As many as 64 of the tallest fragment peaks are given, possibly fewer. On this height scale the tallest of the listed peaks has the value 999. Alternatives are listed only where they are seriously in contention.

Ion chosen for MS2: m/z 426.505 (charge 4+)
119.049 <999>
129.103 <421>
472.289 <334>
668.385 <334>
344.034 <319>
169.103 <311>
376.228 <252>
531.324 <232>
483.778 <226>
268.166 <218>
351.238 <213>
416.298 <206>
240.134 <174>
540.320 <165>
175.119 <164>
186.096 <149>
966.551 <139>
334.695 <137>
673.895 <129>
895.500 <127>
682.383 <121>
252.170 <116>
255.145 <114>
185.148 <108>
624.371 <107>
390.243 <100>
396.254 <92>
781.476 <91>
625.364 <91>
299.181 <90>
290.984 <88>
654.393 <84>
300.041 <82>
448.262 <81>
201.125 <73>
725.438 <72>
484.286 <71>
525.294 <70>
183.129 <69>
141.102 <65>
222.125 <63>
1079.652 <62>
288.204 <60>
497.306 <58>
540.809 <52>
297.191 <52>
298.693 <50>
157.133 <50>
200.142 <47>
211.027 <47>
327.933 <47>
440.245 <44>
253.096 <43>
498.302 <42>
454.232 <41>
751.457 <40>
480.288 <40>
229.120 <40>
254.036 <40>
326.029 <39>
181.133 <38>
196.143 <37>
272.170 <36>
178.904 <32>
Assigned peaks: 175.12 (y(1) +R), 288.20 (y(2) +I), 416.30 (y(3) +K), 531.32 (y(4) +D), 668.39 (y(5) +H), 334.70 (y(5)++), 781.48 (y(6) +L), 895.50 (y(7) +N), 448.26 (y(7)++), 299.18 (y(7)+++), 966.55 (y(8) +A), 483.78 (y(8)++), 1079.65 (y(9) +I), 540.32 (y(9)++), 625.36 (y(11)++ +AV), 673.90 (y(12)++ +P), 229.12 (b(2) +VE), 525.29 (b(5) +KPA), 624.37 (b(6) +V), 200.14 (y(3)-NH3++), 201.13 (a(2)), 497.31 (a(5)), 268.17 (internal PAV), 297.19 (internal KPA)
Leading candidate: VEKPAVIANLHDKIR (prob. 0.99)
Chemical formula: C76H131N23O21
Cleavages seen: 13 of 14
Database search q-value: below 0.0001
Protein: Oligopeptide transport ATP-binding protein AmiE (amiE, P0A2U8)
Protein's organism: Streptococcus pneumoniae
Neutral mass: 1701.991 Da
Residues whose order the peaks leave open: V1-E2

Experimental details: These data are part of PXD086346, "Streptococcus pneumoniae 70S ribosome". This one is from Streptococcus pneumoniae TIGR4. The sample: strain: TIGR4; material: purified 70S ribosome; genotype: wild type; extract: in-gel trypsin digest, three gel slices. The digestion used trypsin. Instrument = Q Exactive HF.